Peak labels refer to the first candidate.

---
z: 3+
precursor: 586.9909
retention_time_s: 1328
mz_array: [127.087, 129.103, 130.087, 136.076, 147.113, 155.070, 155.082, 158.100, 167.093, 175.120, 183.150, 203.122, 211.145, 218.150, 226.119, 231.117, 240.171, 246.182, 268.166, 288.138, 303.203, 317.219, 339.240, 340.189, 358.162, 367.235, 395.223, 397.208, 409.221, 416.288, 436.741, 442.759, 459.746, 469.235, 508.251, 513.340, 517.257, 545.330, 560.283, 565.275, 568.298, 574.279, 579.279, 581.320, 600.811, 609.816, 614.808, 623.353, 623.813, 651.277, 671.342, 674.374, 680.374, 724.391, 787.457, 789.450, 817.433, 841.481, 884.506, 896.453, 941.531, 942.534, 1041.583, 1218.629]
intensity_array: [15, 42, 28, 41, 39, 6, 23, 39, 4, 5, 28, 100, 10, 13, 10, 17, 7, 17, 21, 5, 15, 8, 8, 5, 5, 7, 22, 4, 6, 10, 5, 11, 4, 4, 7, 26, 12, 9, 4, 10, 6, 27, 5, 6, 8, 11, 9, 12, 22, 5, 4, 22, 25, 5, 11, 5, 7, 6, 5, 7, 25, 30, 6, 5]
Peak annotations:
m/z 147.11: y1+
m/z 246.18: y2+
m/z 303.20: y3+
m/z 416.29: y4+
m/z 513.34: y5+
m/z 841.48: y8+
m/z 942.53: y9+
m/z 623.35: b5+
m/z 680.37: b6+
m/z 817.43: b7+
m/z 409.22: b7++
m/z 459.75: b8++
m/z 517.26: b9++
m/z 574.28: b10++
m/z 623.81: b11++
m/z 129.10: y1-H2O+
m/z 130.09: y1-NH3+
m/z 508.25: b9-H2O++
m/z 565.28: b10-H2O++
m/z 614.81: b11-H2O++
m/z 268.17: PIG internal
m/z 367.24: VPIG internal
Putative peptide: [-17.0265]-QIRIEGHTDNVPIGVK (confident, 99%)
Modified residues: cyclisation to pyroglutamate on the N-terminus; Bonds covered: 11 of 15; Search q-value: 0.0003; Precursor neutral mass: 1757.951 Da; Order not fixed by the main ion series: Q1-E5

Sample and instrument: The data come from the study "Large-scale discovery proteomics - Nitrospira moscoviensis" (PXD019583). Sampled organism(s): Nitrospira moscoviensis. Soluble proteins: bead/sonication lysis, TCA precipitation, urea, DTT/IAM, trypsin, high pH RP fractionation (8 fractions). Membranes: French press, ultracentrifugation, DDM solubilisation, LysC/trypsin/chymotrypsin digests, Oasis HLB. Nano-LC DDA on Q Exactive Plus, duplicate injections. Sample conditions: strain: M-1; genome: NZ_CP011801.1; material: cells; medium: NOB mineral salts medium with nitrite; setting: membrane bioreactor, steady state; extract: membrane protein fraction (DDM solubilised). The sample was digested using trypsin.